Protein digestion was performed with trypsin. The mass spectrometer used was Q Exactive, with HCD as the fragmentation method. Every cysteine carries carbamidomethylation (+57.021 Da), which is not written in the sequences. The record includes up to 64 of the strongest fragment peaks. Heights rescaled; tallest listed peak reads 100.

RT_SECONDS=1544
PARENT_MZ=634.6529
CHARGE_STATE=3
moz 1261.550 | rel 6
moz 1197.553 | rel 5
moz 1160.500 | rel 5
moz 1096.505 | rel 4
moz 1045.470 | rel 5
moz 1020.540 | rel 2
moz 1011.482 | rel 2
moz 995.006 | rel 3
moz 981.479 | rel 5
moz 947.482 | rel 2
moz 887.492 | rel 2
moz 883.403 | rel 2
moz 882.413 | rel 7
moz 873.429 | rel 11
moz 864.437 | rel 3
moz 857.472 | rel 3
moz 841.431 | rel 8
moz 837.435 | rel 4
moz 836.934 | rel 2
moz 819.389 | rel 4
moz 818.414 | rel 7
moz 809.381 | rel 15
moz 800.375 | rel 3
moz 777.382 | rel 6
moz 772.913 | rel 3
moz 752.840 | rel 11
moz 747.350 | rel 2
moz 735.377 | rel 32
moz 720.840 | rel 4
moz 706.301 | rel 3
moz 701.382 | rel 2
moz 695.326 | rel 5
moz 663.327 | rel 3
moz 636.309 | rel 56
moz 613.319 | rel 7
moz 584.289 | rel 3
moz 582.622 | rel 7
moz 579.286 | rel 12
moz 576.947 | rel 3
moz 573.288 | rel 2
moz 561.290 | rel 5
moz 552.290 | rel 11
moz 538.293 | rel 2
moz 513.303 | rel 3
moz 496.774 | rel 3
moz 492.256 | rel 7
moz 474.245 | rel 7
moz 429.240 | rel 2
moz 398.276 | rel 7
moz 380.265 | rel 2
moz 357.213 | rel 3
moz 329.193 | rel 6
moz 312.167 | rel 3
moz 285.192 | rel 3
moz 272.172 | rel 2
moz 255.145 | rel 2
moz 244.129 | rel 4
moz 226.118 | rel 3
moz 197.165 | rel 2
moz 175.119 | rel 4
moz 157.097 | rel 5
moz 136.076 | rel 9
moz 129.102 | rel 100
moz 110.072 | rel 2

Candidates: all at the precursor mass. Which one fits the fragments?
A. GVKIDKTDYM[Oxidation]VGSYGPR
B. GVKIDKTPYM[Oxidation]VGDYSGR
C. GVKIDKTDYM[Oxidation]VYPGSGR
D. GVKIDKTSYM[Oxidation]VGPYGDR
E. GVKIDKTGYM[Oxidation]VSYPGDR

A, namely GVKIDKTDYM[Oxidation]VGSYGPR.

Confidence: 99%
Annotated peaks: 175.12 (y1), 272.17 (y2), 329.19 (y3), 492.26 (y4), 579.29 (y5), 636.31 (y6), 735.38 (y7), 882.41 (y8), 1045.47 (y9), 1160.50 (y10), 1261.55 (y11), 695.33 (y12^2), 752.84 (y13^2), 809.38 (y14^2), 873.43 (y15^2), 582.62 (y15^3), 157.10 (b2), 285.19 (b3), 398.28 (b4), 513.30 (b5), 857.47 (b8), 429.24 (b8^2), 1020.54 (b9), 584.29 (b10^2), 255.15 (y2-17), 312.17 (y3-17), 474.25 (y4-18), 818.41 (y8-64), 981.48 (y9-64), 1096.51 (y10-64), 1197.55 (y11-64), 663.33 (y12-64^2), 720.84 (y13-64^2), 777.38 (y14-64^2), 800.38 (y14-18^2), 841.43 (y15-64^2), 380.27 (b4-18), 129.10 (a2), 613.32 (precursor-64^3), 244.13 (internal DK), 357.21 (internal KID), 136.08 (imm. Y)